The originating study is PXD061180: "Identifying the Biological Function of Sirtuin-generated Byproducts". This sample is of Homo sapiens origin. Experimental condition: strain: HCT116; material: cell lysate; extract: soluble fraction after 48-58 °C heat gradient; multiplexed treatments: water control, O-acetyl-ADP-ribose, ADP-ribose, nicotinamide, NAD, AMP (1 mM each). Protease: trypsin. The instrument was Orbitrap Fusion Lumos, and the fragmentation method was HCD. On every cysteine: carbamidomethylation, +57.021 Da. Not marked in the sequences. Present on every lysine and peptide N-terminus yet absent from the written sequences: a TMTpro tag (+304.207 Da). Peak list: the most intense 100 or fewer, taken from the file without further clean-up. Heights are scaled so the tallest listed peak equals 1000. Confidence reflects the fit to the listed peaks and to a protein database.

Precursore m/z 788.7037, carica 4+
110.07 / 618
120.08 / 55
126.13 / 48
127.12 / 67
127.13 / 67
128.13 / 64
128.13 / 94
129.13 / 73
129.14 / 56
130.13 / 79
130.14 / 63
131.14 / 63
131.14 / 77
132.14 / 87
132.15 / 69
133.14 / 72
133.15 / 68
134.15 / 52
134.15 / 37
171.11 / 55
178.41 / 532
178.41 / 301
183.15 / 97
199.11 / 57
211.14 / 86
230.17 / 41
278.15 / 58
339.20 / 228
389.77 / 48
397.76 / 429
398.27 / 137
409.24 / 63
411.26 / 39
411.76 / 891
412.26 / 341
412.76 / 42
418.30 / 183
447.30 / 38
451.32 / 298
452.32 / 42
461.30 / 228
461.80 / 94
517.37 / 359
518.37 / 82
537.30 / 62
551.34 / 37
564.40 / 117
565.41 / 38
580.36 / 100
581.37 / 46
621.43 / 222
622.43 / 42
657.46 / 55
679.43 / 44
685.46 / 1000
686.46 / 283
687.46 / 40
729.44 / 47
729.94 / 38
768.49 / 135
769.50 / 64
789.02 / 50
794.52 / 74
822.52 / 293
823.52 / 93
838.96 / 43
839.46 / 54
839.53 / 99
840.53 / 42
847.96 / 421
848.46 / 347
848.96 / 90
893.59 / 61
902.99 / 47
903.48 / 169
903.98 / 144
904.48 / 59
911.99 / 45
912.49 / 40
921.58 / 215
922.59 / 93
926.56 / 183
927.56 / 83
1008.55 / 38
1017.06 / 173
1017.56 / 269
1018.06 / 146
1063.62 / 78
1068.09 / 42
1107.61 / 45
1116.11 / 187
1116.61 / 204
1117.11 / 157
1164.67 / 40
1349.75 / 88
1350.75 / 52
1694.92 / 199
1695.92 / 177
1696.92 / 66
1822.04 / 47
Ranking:
#1 IVPAHVPTPIQPTFGGATHSAFGLK | 0.99
Error: +0.6 ppm
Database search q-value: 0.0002
Measured neutral mass: 3150.786 Da
Residues whose order the peaks leave open: P3-A4, P7-T8, P9-I10, P12-F14, G15-A17
Fragment ions:
451.32	y1 +K
564.40	y2 +L
621.43	y3 +G
768.49	y4 +F
839.53	y5 +A
926.56	y6 +S
1063.62	y7 +H
1164.67	y8 +T
1349.75	y11 +GGA
1694.92	y14 +PTF
847.96	y14^2+
911.99	y15^2+ +Q
1017.06	y17^2+ +PI
1116.11	y19^2+ +PT
418.30	b1 +I
517.37	b2 +V
685.46	b4 +PA
822.52	b5 +H
411.76	b5^2+
921.58	b6 +V
461.30	b6^2+
729.44	b11^2+
838.96	y14-H2O^2+
902.99	y15-H2O^2+
903.48	y15-NH3^2+
1008.55	y17-NH3^2+
1107.61	y19-NH3^2+
551.34	b8-H2O^2+
657.46	a4
794.52	a5
893.59	a6
171.11	internal GL
183.15	internal PI-CO
199.11	internal PT
211.14	internal PI
339.20	internal PIQ
409.24	internal PTPI
537.30	internal PTPIQ
110.07	immonium H
120.08	immonium F
126.13	tag reporter
127.12	tag reporter
127.13	tag reporter
128.13	tag reporter
128.13	tag reporter
129.13	tag reporter
129.14	tag reporter
130.13	tag reporter
130.14	tag reporter
131.14	tag reporter
131.14	tag reporter
132.14	tag reporter
132.15	tag reporter
133.14	tag reporter
133.15	tag reporter
134.15	tag reporter
134.15	tag reporter
412.26	b5^2+ 13C
412.76	b5^2+ 13C2
452.32	y1 13C
461.80	b6^2+ 13C
518.37	b2 13C
565.41	y2 13C
622.43	y3 13C
686.46	b4 13C
687.46	b4 13C2
729.94	b11^2+ 13C
769.50	y4 13C
823.52	b5 13C
839.46	y14-H2O^2+ 13C
840.53	y5 13C
848.46	y14^2+ 13C
848.96	y14^2+ 13C2
903.98	y15-NH3^2+ 13C
904.48	y15-NH3^2+ 13C2
912.49	y15^2+ 13C
922.59	b6 13C
927.56	y6 13C
1017.56	y17^2+ 13C
1018.06	y17^2+ 13C2
1116.61	y19^2+ 13C
1117.11	y19^2+ 13C2
1350.75	y11 13C
1695.92	y14 13C
1696.92	y14 13C2